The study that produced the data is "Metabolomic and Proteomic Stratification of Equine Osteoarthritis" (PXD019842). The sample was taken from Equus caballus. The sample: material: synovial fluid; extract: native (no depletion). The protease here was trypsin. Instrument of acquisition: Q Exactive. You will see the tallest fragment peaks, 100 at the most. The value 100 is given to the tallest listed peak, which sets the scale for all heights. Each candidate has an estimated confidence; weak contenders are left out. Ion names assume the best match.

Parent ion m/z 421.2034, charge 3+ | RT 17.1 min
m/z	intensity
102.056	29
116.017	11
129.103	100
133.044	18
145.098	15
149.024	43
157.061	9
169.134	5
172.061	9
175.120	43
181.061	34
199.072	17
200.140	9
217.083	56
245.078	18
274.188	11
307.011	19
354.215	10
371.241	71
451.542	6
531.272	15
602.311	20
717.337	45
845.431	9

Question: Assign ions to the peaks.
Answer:
175.120  y1 +R
274.188  y2 +V
371.241  y3 +P
531.272  y4 +C(+57.02)
602.311  y5 +A
717.337  y6 +D
845.431  y7 +K
245.078  b2 +DE
354.215  y3-NH3
217.083  a2
200.140  int(AK)
102.056  Imm-E
133.044  Imm-C(cam)

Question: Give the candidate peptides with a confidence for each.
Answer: DETAKDAC(+57.02)PVR
Assignment confidence: confident
Other candidates: n/a

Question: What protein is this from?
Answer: Family with sequence similarity 185 member A (FAM185A, A0A9L0SYA9), residues 71 to 81; it is shared, with other genes numbering 1.

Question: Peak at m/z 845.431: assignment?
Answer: Identity of m/z 845.431: y7 - the last 7 residues (KDACPVR), charge 1+.

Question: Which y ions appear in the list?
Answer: y1, y2, y3, y4, y5, y6 and y7.

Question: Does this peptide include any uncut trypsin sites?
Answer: Yes, 1; the enzyme did not cut after K5.